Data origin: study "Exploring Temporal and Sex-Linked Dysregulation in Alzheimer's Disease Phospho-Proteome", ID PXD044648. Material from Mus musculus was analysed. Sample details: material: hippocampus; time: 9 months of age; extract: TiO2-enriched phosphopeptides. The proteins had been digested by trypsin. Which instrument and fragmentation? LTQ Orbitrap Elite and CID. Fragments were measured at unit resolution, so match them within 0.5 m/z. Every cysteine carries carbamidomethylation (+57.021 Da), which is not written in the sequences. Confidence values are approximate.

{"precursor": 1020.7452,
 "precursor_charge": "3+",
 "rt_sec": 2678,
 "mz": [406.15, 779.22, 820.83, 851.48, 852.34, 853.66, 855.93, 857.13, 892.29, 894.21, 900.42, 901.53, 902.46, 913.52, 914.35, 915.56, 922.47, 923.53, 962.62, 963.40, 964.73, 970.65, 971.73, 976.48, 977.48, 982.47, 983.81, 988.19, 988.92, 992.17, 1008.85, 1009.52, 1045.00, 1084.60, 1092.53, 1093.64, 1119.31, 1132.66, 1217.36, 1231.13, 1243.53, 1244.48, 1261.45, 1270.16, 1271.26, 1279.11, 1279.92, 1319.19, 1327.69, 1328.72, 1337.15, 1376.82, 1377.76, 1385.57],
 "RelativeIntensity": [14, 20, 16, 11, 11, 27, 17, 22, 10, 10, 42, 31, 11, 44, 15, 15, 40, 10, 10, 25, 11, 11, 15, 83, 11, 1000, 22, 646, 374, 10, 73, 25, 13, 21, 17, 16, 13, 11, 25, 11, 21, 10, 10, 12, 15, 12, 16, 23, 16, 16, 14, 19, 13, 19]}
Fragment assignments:
y11 1217.36
y16++ 900.42
y22+++ 853.66
b15++ 922.47
y9-H3PO4 963.40
b10-H2O 1243.53
b15-H2O++ 913.52
b22-H2O++ 1319.19
a8 976.48
prec-H3PO4+++ 988.19
b10-H2O isotope 1244.48
Leading candidate: EEEDKEDEEKPKIEDVGS(+79.97)DEEDDSGK [99%]
Mods: phosphorylation on S18
Calculated monoisotopic mass: 3059.2140 Da
Matched intensity: 33%
Organism: Mus musculus
Neutral mass: 3059.214 Da
Order not shown by the fragments: E1-D4, K5-K10, P11-D15, V16-K26